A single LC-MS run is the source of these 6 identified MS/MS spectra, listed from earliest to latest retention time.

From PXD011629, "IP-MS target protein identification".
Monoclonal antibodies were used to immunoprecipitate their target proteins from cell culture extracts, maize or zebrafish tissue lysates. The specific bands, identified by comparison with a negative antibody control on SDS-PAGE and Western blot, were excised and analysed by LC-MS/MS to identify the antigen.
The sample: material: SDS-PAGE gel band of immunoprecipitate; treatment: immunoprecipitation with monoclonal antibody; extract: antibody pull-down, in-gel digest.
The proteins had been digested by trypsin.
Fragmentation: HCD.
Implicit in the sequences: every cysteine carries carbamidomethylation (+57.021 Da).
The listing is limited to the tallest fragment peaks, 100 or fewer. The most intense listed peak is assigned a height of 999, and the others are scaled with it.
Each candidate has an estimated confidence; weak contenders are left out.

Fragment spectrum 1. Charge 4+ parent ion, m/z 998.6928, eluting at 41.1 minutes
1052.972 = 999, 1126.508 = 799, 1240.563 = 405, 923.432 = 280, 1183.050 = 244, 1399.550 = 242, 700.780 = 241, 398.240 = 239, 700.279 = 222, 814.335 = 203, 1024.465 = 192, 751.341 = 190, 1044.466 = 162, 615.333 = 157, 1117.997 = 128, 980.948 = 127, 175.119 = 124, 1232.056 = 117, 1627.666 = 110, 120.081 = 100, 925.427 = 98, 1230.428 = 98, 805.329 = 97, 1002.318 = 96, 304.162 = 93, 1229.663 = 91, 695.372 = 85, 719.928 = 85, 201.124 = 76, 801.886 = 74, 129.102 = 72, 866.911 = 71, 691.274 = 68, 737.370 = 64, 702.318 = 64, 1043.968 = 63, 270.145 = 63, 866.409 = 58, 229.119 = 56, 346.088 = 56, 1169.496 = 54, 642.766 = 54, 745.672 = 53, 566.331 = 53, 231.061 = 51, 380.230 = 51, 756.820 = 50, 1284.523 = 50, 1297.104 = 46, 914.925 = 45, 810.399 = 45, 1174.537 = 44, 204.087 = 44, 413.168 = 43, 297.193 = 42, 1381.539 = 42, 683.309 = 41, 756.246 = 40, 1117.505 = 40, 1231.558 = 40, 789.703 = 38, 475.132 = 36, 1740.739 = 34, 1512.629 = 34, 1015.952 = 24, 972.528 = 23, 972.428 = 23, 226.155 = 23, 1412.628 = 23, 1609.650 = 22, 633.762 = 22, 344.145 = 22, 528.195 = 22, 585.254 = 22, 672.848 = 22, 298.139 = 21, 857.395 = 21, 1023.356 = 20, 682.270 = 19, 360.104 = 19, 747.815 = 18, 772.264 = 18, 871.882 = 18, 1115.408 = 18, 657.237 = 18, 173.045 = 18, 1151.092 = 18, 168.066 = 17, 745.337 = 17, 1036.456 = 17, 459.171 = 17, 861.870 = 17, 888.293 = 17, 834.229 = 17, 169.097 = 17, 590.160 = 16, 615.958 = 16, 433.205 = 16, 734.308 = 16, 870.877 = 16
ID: KPATPAEDDEDDDIDLFGSDNEEEDKEAAQLREER [almost certain, 99%]
Error: +1.5 ppm; Neutral mass: 3990.742 Da
Labelled peaks: 120.081 imm. F | 169.097 PA internal | 175.119 y1+ | 201.124 DI-CO internal | 226.155 b2+ | 229.119 DI internal | 231.061 DD internal | 270.145 PAT internal | 297.193 b3+ | 298.139 PAE internal | 304.162 y2+ | 344.145 DDI internal | 346.088 DDD internal | 360.104 EDD internal | 380.230 b4-H2O+ | 398.240 b4+ | 413.168 PAED internal | 433.205 y3+ | 459.171 DDDI internal | 475.132 DDED internal | 528.195 PAEDD internal | 566.331 b6+ | 585.254 b11++ | 615.333 y10++ | 615.958 y15+++ | 633.762 b12-H2O++ | 642.766 b12++ | 657.237 PAEDDE internal | 672.848 y11++ | 683.309 y17+++ | 691.274 b13-H2O++ | 695.372 b7+ | 700.279 b13++ | 700.780 b13++ iso1 | 702.318 y18+++ | 737.370 y12++ | 747.815 b14-H2O++ | 751.341 y19+++ | 756.820 b14++ | 801.886 y13++ | 805.329 b15-H2O++ | 810.399 b8+ | 814.335 b15++ | 861.870 b16-H2O++ | 866.409 y14++ | 866.911 y14++ iso1 | 870.877 b16++ | 914.925 y15-NH3++ | 923.432 y15++ | 925.427 b9+ | 972.428 y16-NH3++ | 972.528 y8+ | 980.948 y16++ | 1015.952 y17-NH3++ | 1024.465 y17++ | 1036.456 b10-H2O+ | 1043.968 y18-H2O++ | 1044.466 y18-NH3++ | 1052.972 y18++ | 1117.505 y19-H2O++ | 1117.997 y19-NH3++ | 1126.508 y19++ | 1169.496 b11+ | 1174.537 y20-NH3++ | 1183.050 y20++ | 1229.663 y10+ | 1231.558 y21-H2O++ | 1232.056 y21-NH3++ | 1240.563 y21++ | 1284.523 b12+ | 1297.104 y22++ | 1381.539 b13-H2O+ | 1399.550 b13+ | 1512.629 b14+ | 1609.650 b15-H2O+ | 1627.666 b15+ | 1740.739 b16+

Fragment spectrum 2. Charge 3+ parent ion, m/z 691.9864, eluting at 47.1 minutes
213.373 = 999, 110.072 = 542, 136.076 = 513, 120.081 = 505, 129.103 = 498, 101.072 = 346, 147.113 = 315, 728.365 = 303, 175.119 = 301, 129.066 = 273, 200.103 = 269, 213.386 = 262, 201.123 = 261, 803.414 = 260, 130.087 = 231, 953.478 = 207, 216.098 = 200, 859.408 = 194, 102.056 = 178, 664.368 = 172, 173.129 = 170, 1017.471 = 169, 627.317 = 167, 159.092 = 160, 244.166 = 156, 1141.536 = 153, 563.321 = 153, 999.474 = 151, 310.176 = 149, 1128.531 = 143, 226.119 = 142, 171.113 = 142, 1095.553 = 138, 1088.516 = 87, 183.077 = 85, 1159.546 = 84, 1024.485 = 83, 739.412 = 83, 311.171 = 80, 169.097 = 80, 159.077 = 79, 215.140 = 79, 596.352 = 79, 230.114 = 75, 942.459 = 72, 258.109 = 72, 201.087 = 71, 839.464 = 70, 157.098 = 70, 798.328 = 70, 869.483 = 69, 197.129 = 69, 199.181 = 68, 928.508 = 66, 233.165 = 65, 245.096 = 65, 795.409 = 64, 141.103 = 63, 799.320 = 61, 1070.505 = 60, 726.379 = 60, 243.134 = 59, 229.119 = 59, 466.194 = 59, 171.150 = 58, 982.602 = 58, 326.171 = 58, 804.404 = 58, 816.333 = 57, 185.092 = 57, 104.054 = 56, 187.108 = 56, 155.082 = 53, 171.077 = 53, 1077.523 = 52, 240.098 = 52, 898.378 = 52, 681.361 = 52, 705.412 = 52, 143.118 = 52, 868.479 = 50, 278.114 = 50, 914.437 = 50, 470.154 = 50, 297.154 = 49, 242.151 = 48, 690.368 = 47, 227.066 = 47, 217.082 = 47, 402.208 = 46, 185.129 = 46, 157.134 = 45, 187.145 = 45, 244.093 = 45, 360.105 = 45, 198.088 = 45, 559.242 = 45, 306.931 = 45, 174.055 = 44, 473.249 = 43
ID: GAEDDLNTVAAGTMTGM(+15.99)LYK [almost certain, 99%]
Error: -1.0 ppm; Neutral mass: 2072.937 Da
Labelled peaks: 101.072 a2+ | 102.056 imm. E | 104.054 imm. M | 129.066 b2+ | 129.103 y1-H2O+ | 130.087 y1-NH3+ | 136.076 imm. Y | 147.113 y1+ | 200.103 AAG internal | 230.114 a3+ | 240.098 b3-H2O+ | 242.151 VAA internal | 258.109 b3+ | 310.176 y2+ | 360.105 EDD internal | 470.154 b5-H2O+ | 563.321 y5-CH4SO+ | 627.317 y5+ | 664.368 y6-CH4SO+ | 728.365 y6+ | 795.409 y7-CH4SO+ | 798.328 b8-H2O+ | 799.320 b8-NH3+ | 816.333 b8+ | 859.408 y7+ | 898.378 b9-NH3+ | 942.459 y8-H2O+ | 953.478 y9-CH4SO+ | 999.474 y9-H2O+ | 1017.471 y9+ | 1070.505 y10-H2O+ | 1088.516 y10+ | 1095.553 y11-CH4SO+ | 1141.536 y11-H2O+ | 1159.546 y11+

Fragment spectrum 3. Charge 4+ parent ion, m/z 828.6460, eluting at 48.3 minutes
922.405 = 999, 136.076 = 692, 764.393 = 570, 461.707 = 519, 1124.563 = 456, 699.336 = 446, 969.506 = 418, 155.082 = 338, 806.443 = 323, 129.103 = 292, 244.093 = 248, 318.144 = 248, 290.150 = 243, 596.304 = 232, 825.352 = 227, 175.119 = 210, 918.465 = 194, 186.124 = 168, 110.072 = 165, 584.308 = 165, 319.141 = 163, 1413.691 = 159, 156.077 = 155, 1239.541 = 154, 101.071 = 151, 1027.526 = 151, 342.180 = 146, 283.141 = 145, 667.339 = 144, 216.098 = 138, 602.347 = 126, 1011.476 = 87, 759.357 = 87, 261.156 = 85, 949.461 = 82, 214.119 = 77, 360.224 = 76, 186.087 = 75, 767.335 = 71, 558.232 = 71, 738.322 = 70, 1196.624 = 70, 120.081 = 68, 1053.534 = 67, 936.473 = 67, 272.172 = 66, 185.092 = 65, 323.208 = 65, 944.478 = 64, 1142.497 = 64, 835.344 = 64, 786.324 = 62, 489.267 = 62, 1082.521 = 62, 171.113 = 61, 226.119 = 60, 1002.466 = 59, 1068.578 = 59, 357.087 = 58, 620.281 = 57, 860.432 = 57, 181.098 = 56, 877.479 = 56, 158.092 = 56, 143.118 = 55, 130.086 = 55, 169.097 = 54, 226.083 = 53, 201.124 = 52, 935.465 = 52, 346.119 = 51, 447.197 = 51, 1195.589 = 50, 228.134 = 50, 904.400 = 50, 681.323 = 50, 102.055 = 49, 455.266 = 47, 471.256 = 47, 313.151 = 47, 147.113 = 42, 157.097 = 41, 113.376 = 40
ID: NAPPFLEDPSQLPPKDGTPAPGYPSYQQYH [highly likely, 90%]
Error: -0.7 ppm; Neutral mass: 3310.555 Da
Labelled peaks: 101.071 imm. Q | 102.055 imm. E | 110.072 imm. H | 120.081 imm. F | 136.076 imm. Y | 156.077 y1+ | 158.092 a2+ | 186.087 b2+ | 226.119 APG internal | 283.141 b3+ | 313.151 PSQ internal | 318.144 PGY internal | 319.141 y2+ | 323.208 PPK internal | 342.180 PPF internal | 447.197 y3+ | 455.266 PPFL internal | 461.707 y7++ | 558.232 y4-NH3+ | 584.308 PPFLE internal | 596.304 PPKDGT internal | 620.281 y10++ | 699.336 PPFLED internal | 738.322 y5+ | 767.335 PSYQQY internal | 825.352 y6+ | 904.400 y7-H2O+ | 922.405 y7+ | 1142.497 y9+ | 1195.589 b23++ | 1239.541 y10+

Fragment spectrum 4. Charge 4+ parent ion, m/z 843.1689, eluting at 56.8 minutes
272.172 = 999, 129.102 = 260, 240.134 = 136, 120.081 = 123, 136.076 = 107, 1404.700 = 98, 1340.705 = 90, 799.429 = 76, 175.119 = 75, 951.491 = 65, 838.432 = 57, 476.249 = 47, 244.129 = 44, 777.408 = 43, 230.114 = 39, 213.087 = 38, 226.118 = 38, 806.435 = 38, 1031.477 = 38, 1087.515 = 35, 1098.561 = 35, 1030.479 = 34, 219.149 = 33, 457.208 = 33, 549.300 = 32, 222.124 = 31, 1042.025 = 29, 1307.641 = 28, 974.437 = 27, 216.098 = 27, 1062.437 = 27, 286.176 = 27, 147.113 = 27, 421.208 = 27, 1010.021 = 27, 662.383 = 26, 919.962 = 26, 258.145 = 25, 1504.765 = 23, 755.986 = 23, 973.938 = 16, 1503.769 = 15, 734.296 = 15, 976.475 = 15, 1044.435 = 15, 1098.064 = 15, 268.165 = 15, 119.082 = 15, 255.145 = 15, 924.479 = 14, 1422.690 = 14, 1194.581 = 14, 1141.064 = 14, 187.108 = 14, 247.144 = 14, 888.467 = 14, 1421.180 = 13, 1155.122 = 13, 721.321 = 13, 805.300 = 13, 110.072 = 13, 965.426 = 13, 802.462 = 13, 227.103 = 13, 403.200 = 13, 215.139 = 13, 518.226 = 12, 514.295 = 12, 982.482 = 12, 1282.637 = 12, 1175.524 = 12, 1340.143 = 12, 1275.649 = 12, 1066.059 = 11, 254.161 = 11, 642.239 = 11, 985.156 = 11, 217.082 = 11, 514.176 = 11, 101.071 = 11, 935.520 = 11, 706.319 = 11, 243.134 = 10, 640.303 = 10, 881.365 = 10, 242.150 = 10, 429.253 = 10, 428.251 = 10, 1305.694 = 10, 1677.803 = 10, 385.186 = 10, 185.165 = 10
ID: EKYDTDFYILDKYPLAVRPFYTM(+15.99)PDPR [highly likely, 90%]
Error: +1.1 ppm; Neutral mass: 3368.646 Da
Labelled peaks: 120.081 imm. F | 136.076 imm. Y | 175.119 y1+ | 213.087 PD internal | 217.082 DT internal | 240.134 b2-H2O+ | 244.129 DK internal | 254.161 y2-H2O+ | 255.145 y2-NH3+ | 258.145 b2+ | 272.172 y2+ | 403.200 b3-H2O+ | 421.208 b3+ | 518.226 b4-H2O+ | 734.296 b6-H2O+ | 806.435 y14-CH4SO++ | 838.432 y14++ | 881.365 b7-H2O+ | 919.962 y15++ | 1044.435 b8-H2O+ | 1062.437 b8+ | 1098.064 y18++ | 1098.561 y18++ iso1 | 1175.524 b9+

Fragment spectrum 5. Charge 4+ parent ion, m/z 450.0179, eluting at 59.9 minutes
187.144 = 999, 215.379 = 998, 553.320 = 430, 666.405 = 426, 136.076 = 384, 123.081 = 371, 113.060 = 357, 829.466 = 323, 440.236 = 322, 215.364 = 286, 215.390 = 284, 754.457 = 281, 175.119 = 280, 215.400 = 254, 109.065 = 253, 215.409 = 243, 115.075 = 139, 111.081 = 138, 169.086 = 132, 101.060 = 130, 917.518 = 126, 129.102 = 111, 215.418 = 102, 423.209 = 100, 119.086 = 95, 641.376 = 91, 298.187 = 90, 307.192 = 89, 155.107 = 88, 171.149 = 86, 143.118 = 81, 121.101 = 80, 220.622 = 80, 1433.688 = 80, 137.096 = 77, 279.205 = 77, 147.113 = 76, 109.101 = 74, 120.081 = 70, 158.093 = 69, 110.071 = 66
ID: TLGSLRNILYLLHQR [highly likely, 90%]
Error: +0.2 ppm; Neutral mass: 1796.042 Da
Labelled peaks: 110.071 imm. H | 136.076 imm. Y | 158.093 y1-NH3+ | 175.119 y1+ | 187.144 a2+ | 220.622 y3++ | 423.209 y3-NH3+ | 440.236 y3+ | 553.320 y4+ | 666.405 y5+ | 829.466 y6+

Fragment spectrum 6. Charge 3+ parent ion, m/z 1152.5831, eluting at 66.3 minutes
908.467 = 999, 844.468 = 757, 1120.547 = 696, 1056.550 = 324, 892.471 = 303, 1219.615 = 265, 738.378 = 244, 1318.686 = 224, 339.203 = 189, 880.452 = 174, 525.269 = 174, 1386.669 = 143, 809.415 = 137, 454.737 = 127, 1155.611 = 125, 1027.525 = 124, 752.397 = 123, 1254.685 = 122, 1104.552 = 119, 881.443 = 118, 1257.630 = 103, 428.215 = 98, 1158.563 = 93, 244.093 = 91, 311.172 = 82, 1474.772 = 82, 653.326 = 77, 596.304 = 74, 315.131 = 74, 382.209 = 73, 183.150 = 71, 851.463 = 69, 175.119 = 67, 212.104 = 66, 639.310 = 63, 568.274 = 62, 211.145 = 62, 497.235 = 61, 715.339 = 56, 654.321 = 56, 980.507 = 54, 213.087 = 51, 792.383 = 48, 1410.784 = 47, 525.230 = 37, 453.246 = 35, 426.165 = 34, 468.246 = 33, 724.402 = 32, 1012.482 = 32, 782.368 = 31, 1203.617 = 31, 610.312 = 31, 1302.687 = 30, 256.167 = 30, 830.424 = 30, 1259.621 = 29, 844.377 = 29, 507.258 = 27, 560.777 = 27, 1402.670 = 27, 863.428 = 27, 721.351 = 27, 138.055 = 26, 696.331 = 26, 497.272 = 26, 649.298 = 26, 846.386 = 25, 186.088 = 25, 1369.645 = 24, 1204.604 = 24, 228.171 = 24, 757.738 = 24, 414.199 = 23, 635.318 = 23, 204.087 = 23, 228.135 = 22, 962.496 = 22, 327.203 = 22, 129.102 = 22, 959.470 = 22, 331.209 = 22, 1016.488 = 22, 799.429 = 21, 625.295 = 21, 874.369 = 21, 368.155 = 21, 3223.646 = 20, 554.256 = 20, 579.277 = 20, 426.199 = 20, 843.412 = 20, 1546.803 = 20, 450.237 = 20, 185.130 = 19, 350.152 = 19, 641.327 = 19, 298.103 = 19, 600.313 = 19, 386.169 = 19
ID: ALQDPNVAAFMVEPIQGEAGVVVPDPGYLM(+15.99)GVR [almost certain, 99%]
Error: +0.3 ppm; Neutral mass: 3454.727 Da
Labelled peaks: 175.119 y1+ | 183.150 PI-CO internal | 185.130 b2+ | 186.088 QG internal | 211.145 PI internal | 212.104 PN internal | 213.087 DP internal | 228.135 AGV internal | 244.093 QD internal | 256.167 GVV internal | 311.172 PNV internal | 315.131 QGE internal | 327.203 AGVV internal | 331.209 y3+ | 339.203 PIQ internal | 350.152 AFM internal | 382.209 PNVA internal | 386.169 QGEA internal | 426.199 DPNV internal | 428.215 b4+ | 453.246 PNVAA internal | 454.737 y8++ | 468.246 EPIQ internal | 497.272 a5+ | 507.258 b5-H2O+ | 525.269 b5+ | 560.777 y10++ | 596.304 PIQGEA internal | 600.313 PNVAAF internal | 610.312 y11++ | 639.310 b6+ | 721.351 b7-NH3+ | 738.378 b7+ | 792.383 b8-NH3+ | 809.415 b8+ | 844.468 y8-CH4SO+ | 863.428 b9-NH3+ | 880.452 b9+ | 908.467 y8+ | 1027.525 b10+ | 1056.550 y10-CH4SO+ | 1120.547 y10+ | 1155.611 y11-CH4SO+ | 1158.563 b11+ | 1219.615 y11+ | 1254.685 y12-CH4SO+ | 1257.630 b12+ | 1318.686 y12+ | 1369.645 b13-NH3+ | 1386.669 b13+ | 1410.784 y14-CH4SO+ | 1474.772 y14+